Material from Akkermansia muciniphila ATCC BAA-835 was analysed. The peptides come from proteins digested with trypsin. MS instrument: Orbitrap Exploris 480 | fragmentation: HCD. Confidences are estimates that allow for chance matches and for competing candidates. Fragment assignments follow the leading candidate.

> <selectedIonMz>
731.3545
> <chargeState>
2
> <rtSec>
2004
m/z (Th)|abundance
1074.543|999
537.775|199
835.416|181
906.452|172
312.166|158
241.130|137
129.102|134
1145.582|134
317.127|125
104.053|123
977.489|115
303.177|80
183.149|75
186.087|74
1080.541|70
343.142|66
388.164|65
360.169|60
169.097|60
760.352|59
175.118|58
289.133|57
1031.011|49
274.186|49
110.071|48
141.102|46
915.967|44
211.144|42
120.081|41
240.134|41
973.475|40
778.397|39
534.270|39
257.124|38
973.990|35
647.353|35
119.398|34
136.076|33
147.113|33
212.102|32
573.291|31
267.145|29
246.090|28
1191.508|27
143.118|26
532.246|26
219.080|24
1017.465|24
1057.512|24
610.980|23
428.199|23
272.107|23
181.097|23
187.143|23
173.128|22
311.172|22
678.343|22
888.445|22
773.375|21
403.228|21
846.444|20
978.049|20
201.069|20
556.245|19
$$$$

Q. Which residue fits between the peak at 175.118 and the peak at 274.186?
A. Peak-to-peak difference 99.068; matches valine (V), residue mass 99.068.

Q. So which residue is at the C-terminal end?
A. Arginine (R).

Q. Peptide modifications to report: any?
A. No modification to report.

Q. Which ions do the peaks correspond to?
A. 175.118 = y1 +R | 274.186 = y2 +V | 403.228 = y3 +E | 534.270 = y4 +M | 647.353 = y5 +L | 778.397 = y6 +M | 835.416 = y7 +G | 906.452 = y8 +A | 977.489 = y9 +A | 1074.543 = y10 +P | 537.775 = y10++ | 1145.582 = y11 +A | 573.291 = y11++ | 186.087 = b3 +AGG | 317.127 = b4 +M | 388.164 = b5 +A | 888.445 = y8-H2O | 1057.512 = y10-NH3 | 289.133 = a4 | 360.169 = a5 | 141.102 = internal AP-CO | 169.097 = internal AP | 240.134 = internal APA | 246.090 = internal GGM | 311.172 = internal APAA | 428.199 = internal PAAGM | 104.053 = imm M

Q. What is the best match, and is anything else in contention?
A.
1) AGGMAPAAGMLMEVR, near certain